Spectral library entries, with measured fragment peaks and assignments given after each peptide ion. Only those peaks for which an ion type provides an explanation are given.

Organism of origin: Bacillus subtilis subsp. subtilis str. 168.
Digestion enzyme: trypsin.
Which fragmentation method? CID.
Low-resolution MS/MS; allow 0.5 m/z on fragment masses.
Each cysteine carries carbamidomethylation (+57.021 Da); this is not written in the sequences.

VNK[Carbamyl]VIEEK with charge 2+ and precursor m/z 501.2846
214.10	9	b2
276.13	12	y2
385.21	24	b3
387.16	12	y3-H2O
405.21	29	y3
451.78	22	y7^2+
467.33	14	b4-NH3
484.23	100	b4
492.09	100	precursor-H2O^2+
518.25	37	y4
580.31	10	b5-NH3
597.39	9	b5
617.30	46	y5
788.43	33	y6
Posterior probability: 0.90

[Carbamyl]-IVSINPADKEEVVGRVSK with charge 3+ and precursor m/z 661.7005
325.22	8	b3-H2O
438.34	5	b4-H2O
546.35	10	y5
566.17	10	y10^2+
576.98	9	y16^3+
609.95	20	y17^3+
645.44	12	y6
646.50	5	y6 isotope
707.67	26	y13^2+
744.60	6	y7
764.75	45	y14^2+
821.25	27	y15^2+
864.76	100	y16^2+
875.70	5	b16^2+
914.29	51	y17^2+
919.23	6	b17^2+
1239.61	5	b11
1240.75	4	b11 isotope
Posterior probability: 0.85